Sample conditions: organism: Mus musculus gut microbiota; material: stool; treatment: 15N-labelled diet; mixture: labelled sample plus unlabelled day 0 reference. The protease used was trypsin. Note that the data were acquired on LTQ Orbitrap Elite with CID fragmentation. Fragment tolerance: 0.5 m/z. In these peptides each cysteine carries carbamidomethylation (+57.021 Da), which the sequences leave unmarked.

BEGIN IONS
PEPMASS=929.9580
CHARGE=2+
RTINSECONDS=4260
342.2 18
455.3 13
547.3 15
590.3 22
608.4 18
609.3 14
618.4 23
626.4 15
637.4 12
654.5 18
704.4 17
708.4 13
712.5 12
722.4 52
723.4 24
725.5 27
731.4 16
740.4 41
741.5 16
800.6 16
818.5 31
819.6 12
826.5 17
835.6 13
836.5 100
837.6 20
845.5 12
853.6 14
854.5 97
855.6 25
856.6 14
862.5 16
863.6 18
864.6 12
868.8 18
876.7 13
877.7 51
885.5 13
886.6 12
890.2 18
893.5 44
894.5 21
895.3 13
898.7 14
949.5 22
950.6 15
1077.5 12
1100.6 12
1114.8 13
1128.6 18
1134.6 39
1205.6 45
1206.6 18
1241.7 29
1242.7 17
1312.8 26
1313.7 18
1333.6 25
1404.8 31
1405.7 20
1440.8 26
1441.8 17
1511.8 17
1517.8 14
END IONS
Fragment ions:
- y5, 547.3
- y6 +A, 618.4
- y7 +L, 731.4
- y8 +M, 862.5
- y9 +S, 949.5
- y10 +Q, 1077.5
- y11 +G, 1134.6
- y12 +A, 1205.6
- y13 +Q, 1333.6
- y14 +A, 1404.8
- y15 +L, 1517.8
- b3 +NNI, 342.2
- b4 +L, 455.3
- b6 +AQ, 654.5
- b7 +A, 725.5
- b11, 1128.6
- b12 +L, 1241.7
- b13 +A, 1312.8
- b14 +Q, 1440.8
- b15 +A, 1511.8
- y8-NH3, 845.5
- b6-NH3, 637.4
- b7-NH3, 708.4
- b9-NH3, 893.5
- a6, 626.4
- b9-NH3 isotope, 894.5
- y9 isotope, 950.6
- y12 isotope, 1206.6
- b12 isotope, 1242.7
- b13 isotope, 1313.7
- y14 isotope, 1405.7
- b14 isotope, 1441.8
Match: NNILAQAGQSMLAQANQS
P(correct): 0.99
Competing matches: -
Mods: none | Elemental formula: C75H127N25O28S | Precursor mass error: +0.6 ppm | Matched intensity: 46% | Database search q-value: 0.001 | Measured neutral mass: 1857.901 Da